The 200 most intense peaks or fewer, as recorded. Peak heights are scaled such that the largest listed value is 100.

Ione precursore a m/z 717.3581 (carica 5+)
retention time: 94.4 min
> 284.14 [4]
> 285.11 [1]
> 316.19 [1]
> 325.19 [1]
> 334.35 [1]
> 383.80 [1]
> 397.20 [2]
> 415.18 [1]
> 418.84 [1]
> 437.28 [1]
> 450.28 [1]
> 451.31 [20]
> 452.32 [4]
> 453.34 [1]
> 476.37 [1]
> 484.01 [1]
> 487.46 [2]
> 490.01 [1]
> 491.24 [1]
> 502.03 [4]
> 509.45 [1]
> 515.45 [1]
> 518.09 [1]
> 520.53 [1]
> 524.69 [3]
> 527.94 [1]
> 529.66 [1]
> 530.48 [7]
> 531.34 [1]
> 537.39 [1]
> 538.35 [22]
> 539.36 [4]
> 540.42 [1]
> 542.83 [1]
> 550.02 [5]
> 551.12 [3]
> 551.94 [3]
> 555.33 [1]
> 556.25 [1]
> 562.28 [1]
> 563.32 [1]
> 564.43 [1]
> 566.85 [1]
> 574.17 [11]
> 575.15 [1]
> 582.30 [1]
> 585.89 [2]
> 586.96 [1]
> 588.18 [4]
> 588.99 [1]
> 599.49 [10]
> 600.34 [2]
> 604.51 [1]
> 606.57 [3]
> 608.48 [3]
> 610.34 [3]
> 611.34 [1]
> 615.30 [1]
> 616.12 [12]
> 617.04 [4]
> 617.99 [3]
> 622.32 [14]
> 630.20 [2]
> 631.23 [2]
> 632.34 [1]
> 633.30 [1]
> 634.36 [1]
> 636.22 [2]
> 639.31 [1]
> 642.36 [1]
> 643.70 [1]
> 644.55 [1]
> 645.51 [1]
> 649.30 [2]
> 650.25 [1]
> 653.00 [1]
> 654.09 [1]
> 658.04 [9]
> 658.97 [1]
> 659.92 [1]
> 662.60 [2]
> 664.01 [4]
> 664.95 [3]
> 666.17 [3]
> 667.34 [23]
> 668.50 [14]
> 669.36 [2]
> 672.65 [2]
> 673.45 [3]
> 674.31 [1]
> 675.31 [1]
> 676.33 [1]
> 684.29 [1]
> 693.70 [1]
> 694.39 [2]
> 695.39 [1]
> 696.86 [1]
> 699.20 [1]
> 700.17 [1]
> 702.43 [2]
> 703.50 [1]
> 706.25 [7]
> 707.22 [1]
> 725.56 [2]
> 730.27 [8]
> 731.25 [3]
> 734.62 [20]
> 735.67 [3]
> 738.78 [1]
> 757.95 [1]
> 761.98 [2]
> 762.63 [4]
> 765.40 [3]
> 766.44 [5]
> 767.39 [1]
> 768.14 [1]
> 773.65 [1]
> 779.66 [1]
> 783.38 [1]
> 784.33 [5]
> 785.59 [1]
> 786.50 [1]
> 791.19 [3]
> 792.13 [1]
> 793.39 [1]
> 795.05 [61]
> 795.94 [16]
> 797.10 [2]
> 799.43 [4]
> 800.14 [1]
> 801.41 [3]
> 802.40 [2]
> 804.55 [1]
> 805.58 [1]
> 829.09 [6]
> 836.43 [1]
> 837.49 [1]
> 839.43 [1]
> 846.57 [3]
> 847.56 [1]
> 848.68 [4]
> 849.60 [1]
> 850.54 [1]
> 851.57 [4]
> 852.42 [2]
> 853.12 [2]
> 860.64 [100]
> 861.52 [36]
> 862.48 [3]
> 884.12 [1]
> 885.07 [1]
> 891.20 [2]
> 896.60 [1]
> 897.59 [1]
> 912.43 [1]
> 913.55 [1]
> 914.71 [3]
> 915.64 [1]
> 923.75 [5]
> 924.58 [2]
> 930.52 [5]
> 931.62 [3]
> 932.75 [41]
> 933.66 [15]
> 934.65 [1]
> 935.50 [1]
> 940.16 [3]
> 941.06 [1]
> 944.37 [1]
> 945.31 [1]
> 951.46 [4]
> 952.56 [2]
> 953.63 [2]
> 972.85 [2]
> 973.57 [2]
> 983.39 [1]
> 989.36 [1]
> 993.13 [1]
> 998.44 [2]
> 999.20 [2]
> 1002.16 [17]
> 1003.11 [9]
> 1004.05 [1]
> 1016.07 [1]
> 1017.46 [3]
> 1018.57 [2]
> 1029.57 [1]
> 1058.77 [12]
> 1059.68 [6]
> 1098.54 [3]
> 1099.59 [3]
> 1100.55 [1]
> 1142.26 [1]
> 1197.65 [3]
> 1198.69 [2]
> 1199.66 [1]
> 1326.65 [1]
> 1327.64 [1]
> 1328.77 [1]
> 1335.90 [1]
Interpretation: [TMTpro]-SHC[Carbamidomethyl]IAEVENDEMPADLPSLAADFVESK[TMTpro]
Probability: 99%
PTMs: a TMTpro tag on the N-terminus, carbamidomethylation on C3 and a TMTpro tag on K27
Monoisotopic mass: 3581.7515 Da
Share of listed intensity explained: 44%
Bond coverage: 10 of 26
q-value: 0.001
Protein match: Albumin (ALB, P02768)
Organism: Homo sapiens
Identified fragments: 860.64 = b12++ | 795.05 = b11++ | 932.75 = y15++ | 667.34 = y3 | 538.35 = y2 | 451.31 = y1 | 734.62 = y11++ | 1002.16 = b15++ | 616.12 = b8++ | 1058.77 = b16++ or y26-H2O+++ | 766.44 = y4 | 539.36 = y2 M+1 | 452.32 = y1 M+1 | 848.68 = y13++ | 767.39 = y4 M+1

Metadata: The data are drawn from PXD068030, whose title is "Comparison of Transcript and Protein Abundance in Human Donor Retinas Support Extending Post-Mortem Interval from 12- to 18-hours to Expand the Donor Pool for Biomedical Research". The sample analysed here came from Homo sapiens. Sample conditions: material: retina (macular punch inferior to fovea); mixed in multiplex: post-mortem interval 12 h and 18 h, 7 donors; fraction: high pH fraction 22% acetonitrile. The proteins were cleaved with trypsin. Data were collected with CID fragmentation on Orbitrap Eclipse. Low-resolution MS/MS; allow 0.5 m/z on fragment masses.